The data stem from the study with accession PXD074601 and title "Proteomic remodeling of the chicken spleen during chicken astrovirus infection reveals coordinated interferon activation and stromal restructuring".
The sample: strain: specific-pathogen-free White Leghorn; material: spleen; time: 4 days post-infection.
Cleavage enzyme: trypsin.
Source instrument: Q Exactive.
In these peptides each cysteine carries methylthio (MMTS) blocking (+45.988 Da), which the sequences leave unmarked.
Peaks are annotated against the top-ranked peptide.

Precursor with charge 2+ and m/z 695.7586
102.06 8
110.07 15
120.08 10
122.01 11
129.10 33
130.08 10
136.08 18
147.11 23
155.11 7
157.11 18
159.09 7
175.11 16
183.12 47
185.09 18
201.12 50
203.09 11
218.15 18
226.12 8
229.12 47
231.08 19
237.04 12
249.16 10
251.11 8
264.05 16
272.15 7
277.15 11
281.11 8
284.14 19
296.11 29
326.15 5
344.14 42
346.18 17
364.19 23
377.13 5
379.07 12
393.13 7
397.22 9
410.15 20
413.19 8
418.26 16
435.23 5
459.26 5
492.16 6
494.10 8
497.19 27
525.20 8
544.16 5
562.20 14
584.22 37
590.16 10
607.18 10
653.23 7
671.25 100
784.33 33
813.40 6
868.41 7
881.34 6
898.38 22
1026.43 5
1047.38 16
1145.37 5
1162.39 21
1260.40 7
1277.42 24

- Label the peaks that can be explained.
  y1	147.11
y2	296.11
y3	410.15
y4	497.19
y5	584.22
y6	671.25
y7	784.33
y8	898.38
y9	1047.38
y10	1162.39
y11	1277.42
b2	229.12
b3	344.14
b5	607.18
y3-17	393.13
y6-18	653.23
y8-17	881.34
y10-17	1145.37
y11-17	1260.40
b5-17	590.16
a2	201.12
int CN	264.05
int CNL	377.13
int DCN	379.07
int DCNL	492.16
int DDCN	494.10

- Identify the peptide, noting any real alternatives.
  LDDCNLSSSNCK
Assignment confidence: high, 99%
Runners-up: none close

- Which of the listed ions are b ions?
  b2, b3 and b5.